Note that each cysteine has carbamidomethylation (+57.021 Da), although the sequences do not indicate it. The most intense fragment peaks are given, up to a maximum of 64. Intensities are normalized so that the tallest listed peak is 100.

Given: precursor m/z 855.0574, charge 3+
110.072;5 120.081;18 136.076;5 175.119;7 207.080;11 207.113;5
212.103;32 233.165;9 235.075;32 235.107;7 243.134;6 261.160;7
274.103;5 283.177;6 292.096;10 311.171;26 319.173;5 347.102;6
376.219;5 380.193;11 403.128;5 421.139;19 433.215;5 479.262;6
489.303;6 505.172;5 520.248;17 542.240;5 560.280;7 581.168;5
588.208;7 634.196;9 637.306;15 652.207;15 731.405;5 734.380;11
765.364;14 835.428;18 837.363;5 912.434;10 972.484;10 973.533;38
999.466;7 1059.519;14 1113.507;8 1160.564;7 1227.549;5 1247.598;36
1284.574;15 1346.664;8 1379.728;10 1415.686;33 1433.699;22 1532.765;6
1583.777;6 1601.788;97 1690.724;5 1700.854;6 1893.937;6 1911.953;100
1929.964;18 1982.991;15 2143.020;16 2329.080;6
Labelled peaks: 175.12 (y1), 319.17 (y3), 433.22 (y5), 520.25 (y6), 734.38 (y8), 835.43 (y9), 972.48 (y10), 1059.52 (y11), 1160.56 (y12), 1247.60 (y13), 1346.66 (y14), 1433.70 (y15), 1532.77 (y16), 1601.79 (y17), 1700.85 (y18), 1911.95 (y20), 1982.99 (y21), 2143.02 (y22), 2329.08 (y24), 235.08 (b2), 292.10 (b3), 421.14 (b4), 581.17 (b5), 652.21 (b6), 1415.69 (y15-H2O), 1583.78 (y17-H2O), 1893.94 (y20-H2O), 403.13 (b4-H2O), 588.21 (b6-CH4SO), 634.20 (b6-H2O), 207.08 (a2), 212.10 (int PN), 274.10 (int SGE), 311.17 (int PNV), 347.10 (int GEC), 380.19 (int PNVS(-h2o)), 479.26 (int PNVS(-h2o)V), 110.07 (imm H)
Shortlist:
* M(ox)SGECAPNVS(-h2o)VSVSTSHTTISGGGSR, probability 80%
* M(ox)SGECAPNVSVS(-h2o)VSTSHTTISGGGSR, probability 5%
Localization is not certain.
Precursor neutral mass: 2562.150 Da

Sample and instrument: Sample from Nicotiana benthamiana. Formaldehyde-fixed leaves; FANS then FAPS of CoilinA-GFP particles, ultracentrifugation; or TurboID biotin labelling with streptavidin enrichment. SDS-PAGE in-gel digestion, C18 StageTips; nanoLC-MS/MS on Exploris 480 (top20 HCD) or Q Exactive HF (top7). Sample conditions: material: leaf; extract: streptavidin-enriched biotinylated proteins; treatment: biotin labelling; method: Q Exactive HF, top7; pooled peak list. enzyme=trypsin. These are deconvoluted peaks, so an ion of higher charge, the precursor included, can appear at its 1+ m/z.